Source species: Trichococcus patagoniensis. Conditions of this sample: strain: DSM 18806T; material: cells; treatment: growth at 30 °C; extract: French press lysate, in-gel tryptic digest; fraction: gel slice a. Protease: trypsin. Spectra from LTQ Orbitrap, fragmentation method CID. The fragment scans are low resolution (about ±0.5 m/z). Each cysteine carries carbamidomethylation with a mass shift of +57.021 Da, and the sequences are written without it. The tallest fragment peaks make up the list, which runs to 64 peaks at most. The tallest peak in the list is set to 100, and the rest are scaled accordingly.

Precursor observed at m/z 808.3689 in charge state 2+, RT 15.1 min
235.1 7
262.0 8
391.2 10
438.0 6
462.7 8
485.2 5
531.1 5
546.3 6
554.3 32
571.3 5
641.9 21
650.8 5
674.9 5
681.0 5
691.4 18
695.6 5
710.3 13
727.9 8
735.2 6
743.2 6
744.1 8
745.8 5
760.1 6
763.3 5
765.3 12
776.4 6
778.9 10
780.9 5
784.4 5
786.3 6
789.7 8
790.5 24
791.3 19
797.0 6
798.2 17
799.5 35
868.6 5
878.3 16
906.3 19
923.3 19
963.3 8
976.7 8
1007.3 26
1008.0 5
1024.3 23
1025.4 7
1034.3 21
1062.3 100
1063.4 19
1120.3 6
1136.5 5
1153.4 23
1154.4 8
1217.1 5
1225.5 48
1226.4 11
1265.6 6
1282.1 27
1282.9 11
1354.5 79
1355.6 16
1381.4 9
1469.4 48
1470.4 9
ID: M[Dioxidation]AVEETGRGVYEDK
Estimated confidence: 75%
Measured neutral mass: 1614.723 Da
Annotated peaks:
235.1 7 b2
262.0 8 y2
391.2 10 y3
438.0 6 none
462.7 8 none
485.2 5 none
531.1 5 none
546.3 6 none
554.3 32 y4
571.3 5 none
641.9 21 y11++
650.8 5 none
674.9 5 none
681.0 5 none
691.4 18 y12++
695.6 5 none
710.3 13 y6
727.9 8 none
735.2 6 none
743.2 6 none
744.1 8 none
745.8 5 none
760.1 6 none
763.3 5 none
765.3 12 none
776.4 6 none
778.9 10 none
780.9 5 none
784.4 5 none
786.3 6 none
789.7 8 none
790.5 24 none
791.3 19 none
797.0 6 none
798.2 17 none
799.5 35 p-H2O++
868.6 5 none
878.3 16 a8
906.3 19 b8
923.3 19 y8
963.3 8 b9
976.7 8 none
1007.3 26 y9-NH3
1008.0 5 none
1024.3 23 y9
1025.4 7 y9 iso1
1034.3 21 a10
1062.3 100 b10
1063.4 19 b10 iso1
1120.3 6 none
1136.5 5 y10-NH3
1153.4 23 y10
1154.4 8 y10 iso1
1217.1 5 none
1225.5 48 b11
1226.4 11 b11 iso1
1265.6 6 y11-NH3
1282.1 27 none
1282.9 11 none
1354.5 79 b12
1355.6 16 b12 iso1
1381.4 9 y12
1469.4 48 b13
1470.4 9 b13 iso1